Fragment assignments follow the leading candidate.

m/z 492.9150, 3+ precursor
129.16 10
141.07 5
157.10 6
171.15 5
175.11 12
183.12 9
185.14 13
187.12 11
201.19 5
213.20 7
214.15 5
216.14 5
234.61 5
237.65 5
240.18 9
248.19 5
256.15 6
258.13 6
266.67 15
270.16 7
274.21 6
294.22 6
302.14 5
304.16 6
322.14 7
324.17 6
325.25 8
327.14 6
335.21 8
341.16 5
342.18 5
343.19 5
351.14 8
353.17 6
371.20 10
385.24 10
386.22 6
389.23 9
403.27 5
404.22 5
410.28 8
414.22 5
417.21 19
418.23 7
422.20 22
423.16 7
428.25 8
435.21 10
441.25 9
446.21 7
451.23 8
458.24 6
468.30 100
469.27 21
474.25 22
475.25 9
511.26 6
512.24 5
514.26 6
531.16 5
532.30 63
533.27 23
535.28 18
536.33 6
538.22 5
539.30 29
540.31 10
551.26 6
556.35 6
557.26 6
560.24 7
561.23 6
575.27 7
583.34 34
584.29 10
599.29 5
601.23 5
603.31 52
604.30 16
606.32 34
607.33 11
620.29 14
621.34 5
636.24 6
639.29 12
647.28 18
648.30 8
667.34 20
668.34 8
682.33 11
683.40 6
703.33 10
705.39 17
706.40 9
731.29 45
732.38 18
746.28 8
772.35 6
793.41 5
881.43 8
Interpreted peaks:
175.11	y1
322.14	y2
435.21	y3
532.30	y4
266.67	y4(2+)
647.28	y5
746.28	y6
417.21	b3
474.25	b4
603.31	b5
731.29	b6
157.10	y1-H2O
514.26	y4-H2O
129.16	a1
389.23	a3
475.25	b4+i
533.27	y4+i
604.30	b5+i
648.30	y5+i
732.38	b6+i
Match: RM(ox)LGEQVDPLM(ox)R
ID confidence: 99%
Elemental formula: C60H105N19O20S2 | Monoisotopic mass: 1475.7225 Da | Mass error: +0.5 ppm | Precursor neutral mass: 1475.723 Da

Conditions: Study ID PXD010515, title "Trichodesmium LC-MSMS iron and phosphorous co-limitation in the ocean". Sample source (organism): Trichodesmium erythraeum IMS101. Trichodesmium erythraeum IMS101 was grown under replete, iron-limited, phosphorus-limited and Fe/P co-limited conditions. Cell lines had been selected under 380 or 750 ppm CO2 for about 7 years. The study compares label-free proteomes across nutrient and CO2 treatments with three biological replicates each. The peptides result from digestion with trypsin. The measurements were made on Orbitrap Fusion. Fragment m/z values are accurate only to about 0.5.